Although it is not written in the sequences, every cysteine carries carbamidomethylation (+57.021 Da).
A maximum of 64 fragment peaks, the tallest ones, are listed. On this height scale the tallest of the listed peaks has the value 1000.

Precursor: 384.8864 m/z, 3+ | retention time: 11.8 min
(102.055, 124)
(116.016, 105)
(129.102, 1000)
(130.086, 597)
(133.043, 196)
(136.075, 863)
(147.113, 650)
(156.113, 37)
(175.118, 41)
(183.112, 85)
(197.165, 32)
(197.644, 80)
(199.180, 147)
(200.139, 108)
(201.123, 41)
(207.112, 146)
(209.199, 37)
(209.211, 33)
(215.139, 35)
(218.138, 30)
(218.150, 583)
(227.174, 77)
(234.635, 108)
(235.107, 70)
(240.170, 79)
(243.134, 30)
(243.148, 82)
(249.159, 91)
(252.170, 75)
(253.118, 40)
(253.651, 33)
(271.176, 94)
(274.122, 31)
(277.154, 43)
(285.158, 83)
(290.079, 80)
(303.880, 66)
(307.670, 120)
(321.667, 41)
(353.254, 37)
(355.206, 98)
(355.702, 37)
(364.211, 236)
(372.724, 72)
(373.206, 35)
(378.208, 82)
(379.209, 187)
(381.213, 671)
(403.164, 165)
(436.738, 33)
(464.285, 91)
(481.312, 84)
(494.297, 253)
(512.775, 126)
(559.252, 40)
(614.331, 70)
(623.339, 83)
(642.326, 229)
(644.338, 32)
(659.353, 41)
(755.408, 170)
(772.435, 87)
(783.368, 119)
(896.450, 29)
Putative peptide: KKICELYAK [about even, 50%] / KKLCELYAK [about even, 50%]
I/L variants: identical fragment masses.
Fragment matches (best match):
102.055	imm E
129.102	b2^2+
130.086	y1-NH3
133.043	imm C(cam)
136.075	imm Y
147.113	y1
200.139	y2-H2O
201.123	y2-NH3
207.112	int YA-CO
215.139	int EL-CO
218.150	y2
235.107	int YA
240.170	b2-NH3
243.134	int EL
249.159	int LY-CO
274.122	int IC
277.154	int LY
290.079	int CE
321.667	b5-NH3^2+
353.254	b3-NH3
378.208	b6-NH3^2+
379.209	precursor-NH3^3+
381.213	y3
403.164	int ICE
494.297	y4
512.775	y8^2+
623.339	y5
642.326	b5-NH3
659.353	b5
755.408	b6-NH3
772.435	b6
783.368	y6
896.450	y7

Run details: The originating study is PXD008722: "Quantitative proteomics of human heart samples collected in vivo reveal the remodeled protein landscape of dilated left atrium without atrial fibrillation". Taxon: Homo sapiens. Sample conditions: material: right atrium biopsy; clinical group: mitral valve regurgitation; fraction: 12. The proteins underwent trypsin digestion. Measured on Q Exactive (HCD).